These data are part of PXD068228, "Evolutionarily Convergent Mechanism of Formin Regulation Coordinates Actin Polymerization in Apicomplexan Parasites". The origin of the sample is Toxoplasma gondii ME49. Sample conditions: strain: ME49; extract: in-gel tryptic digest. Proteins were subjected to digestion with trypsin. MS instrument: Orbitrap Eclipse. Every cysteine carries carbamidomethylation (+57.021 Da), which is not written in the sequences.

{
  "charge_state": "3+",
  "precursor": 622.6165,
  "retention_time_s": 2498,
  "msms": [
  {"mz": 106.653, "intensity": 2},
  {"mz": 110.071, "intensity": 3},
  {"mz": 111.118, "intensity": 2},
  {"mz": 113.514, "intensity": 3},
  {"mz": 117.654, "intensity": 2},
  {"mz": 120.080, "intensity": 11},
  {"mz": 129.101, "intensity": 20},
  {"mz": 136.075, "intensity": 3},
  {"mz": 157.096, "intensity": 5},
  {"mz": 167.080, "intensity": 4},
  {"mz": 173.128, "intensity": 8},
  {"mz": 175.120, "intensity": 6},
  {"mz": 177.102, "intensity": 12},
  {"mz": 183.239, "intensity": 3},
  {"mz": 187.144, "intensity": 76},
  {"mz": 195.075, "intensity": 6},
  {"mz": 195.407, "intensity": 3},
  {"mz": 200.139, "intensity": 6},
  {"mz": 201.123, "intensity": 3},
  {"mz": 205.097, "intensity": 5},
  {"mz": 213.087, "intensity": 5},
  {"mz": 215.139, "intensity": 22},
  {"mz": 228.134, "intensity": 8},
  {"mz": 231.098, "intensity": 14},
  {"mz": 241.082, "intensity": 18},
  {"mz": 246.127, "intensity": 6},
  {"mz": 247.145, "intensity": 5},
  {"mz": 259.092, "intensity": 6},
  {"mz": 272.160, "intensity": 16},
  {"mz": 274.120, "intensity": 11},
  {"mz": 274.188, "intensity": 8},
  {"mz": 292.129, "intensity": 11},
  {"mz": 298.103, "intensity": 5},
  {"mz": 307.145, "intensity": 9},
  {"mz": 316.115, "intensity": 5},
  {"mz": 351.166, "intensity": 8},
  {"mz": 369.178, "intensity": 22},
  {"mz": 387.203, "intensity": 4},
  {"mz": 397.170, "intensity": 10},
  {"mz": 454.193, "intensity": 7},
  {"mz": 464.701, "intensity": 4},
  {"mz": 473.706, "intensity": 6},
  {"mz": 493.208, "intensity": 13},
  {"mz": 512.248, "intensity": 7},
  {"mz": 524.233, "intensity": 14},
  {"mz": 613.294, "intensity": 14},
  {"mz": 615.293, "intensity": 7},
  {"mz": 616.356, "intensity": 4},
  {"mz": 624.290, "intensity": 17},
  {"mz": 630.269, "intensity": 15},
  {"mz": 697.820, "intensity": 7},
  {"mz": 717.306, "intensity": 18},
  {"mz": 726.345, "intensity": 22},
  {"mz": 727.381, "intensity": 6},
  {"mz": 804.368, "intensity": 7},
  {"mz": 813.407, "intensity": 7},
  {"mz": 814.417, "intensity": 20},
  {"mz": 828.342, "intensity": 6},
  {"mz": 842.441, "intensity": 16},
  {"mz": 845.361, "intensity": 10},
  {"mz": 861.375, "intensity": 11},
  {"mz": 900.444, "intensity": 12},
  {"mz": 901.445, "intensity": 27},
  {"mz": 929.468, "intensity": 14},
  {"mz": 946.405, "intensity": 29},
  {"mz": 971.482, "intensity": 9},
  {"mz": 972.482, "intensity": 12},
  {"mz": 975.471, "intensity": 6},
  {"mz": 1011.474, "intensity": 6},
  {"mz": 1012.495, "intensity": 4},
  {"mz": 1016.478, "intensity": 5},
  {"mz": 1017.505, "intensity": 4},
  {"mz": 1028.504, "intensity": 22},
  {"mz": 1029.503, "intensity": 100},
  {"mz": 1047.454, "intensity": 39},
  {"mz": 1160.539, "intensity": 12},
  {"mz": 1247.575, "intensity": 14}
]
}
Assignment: EEGVGFSLTTQSHGECK (confidence 99%)
Chemical formula: C77H120N22O30S; Calculated mass: 1864.8261 Da; Intensity explained: 40%; Backbone bonds with an ion: 13 of 16; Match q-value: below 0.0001; From protein: Nuclear factor NF7 (TGME49_248810, S8ES02); Residues: 10-26; Species: Toxoplasma gondii
Labelled peaks: Imm-H at 110.071, Imm-F at 120.080, y1-18 at 129.101, a2 at 231.098, b2-18 at 241.082, b2 at 259.092, int GFS-18 at 274.120, int GFS at 292.129, b3-18 at 298.103, y2 at 307.145, b3 at 316.115, b4-18 at 397.170, b5-18 at 454.193, y8-18(2+) at 464.701, y8(2+) at 473.706, y4 at 493.208, y9(2+) at 524.233, y11-18(2+) at 615.293, y11(2+) at 624.290, y5 at 630.269, y12(2+) at 697.820, y6 at 717.306, y13(2+) at 726.345, y15(2+) at 804.368, y7-17 at 828.342, y7 at 845.361, y8 at 946.405, y9 at 1047.454, y10 at 1160.539, y11 at 1247.575